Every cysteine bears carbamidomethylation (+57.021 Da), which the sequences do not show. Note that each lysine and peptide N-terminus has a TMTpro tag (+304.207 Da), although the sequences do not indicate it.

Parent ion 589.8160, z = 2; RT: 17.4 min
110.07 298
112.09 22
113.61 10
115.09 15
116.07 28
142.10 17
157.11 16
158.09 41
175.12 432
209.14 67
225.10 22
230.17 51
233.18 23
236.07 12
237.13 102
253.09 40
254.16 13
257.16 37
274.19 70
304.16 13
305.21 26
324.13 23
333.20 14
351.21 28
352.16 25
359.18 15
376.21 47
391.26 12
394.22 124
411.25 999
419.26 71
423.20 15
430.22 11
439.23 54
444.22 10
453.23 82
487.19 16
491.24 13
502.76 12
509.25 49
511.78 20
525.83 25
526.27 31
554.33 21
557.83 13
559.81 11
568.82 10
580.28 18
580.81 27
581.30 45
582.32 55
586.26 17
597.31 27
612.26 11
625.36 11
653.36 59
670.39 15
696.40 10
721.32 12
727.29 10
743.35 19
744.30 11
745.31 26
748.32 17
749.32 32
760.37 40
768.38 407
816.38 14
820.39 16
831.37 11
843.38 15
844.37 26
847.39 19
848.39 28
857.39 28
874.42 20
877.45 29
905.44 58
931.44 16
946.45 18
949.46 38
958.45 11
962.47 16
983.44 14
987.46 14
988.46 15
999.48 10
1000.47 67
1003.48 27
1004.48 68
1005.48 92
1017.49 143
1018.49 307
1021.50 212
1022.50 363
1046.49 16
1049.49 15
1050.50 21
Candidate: NYADHVR
Confidence: 0.99
Also possible: nothing close
Modifications: only the fixed ones
Formula: C45[13C]7H80N14[15N]2O15
Error: +0.8 ppm
Explained intensity: 60%
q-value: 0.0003
Protein match: Oxaloacetate tautomerase FAHD1, mitochondrial (FAHD1, Q6P587)
Species: Homo sapiens
Measured neutral mass: 1177.617 Da
Matched peaks:
mz,ion
175.12,y1
274.19,y2
411.25,y3
526.27,y4
597.31,y5
760.37,y6
419.26,b1
582.32,b2
653.36,b3
768.38,b4
905.44,b5
453.23,b5^2
502.76,b6^2
157.11,y1-H2O
158.09,y1-NH3
257.16,y2-NH3
394.22,y3-NH3
509.25,y4-NH3
580.28,y5-NH3
743.35,y6-NH3
444.22,b5-H2O^2
391.26,a1
554.33,a2
625.36,a3
877.45,a5
580.81,precursor-H2O^2
581.30,precursor-NH3^2
209.14,internal HV-CO
225.10,internal DH-CO
237.13,internal HV
253.09,internal DH
324.13,internal ADH
352.16,internal DHV
423.20,internal ADHV
487.19,internal YADH
110.07,imm. H
112.09,imm. R-NH3
305.21,whole tag

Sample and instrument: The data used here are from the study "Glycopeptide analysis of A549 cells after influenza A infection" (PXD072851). Sample conditions: organism: Homo sapiens; influenza A virus; strain: A549; material: cells; fraction: F13. The proteins underwent trypsin digestion. Ions fragmented via HCD.